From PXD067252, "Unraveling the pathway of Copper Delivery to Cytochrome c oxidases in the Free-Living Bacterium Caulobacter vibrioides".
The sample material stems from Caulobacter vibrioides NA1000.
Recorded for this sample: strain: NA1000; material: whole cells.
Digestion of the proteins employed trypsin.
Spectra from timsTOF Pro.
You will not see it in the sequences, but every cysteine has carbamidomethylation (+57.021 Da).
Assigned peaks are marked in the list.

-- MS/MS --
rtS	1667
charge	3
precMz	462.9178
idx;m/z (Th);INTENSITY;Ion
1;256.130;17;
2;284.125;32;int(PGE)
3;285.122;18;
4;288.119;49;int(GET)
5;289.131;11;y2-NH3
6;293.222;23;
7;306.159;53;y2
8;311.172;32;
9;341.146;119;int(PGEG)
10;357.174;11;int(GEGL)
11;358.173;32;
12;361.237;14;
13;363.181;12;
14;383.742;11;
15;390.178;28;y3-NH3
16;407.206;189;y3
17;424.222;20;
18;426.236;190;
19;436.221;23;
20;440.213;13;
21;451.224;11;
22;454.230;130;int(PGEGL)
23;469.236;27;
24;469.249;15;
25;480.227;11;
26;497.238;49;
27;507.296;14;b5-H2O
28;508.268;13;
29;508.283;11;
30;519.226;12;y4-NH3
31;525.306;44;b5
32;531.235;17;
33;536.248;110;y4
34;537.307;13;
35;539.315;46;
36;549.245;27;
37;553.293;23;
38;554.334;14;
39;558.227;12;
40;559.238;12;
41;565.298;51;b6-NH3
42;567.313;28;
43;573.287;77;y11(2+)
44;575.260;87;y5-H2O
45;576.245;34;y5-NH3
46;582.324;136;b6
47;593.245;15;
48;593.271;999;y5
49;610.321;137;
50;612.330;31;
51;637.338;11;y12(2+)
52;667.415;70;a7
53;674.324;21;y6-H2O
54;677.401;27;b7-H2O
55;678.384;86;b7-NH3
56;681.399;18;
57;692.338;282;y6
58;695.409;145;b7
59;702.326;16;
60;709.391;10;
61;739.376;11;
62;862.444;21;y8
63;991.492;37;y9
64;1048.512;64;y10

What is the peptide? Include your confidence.
LKPGEGLVGETMR (secure)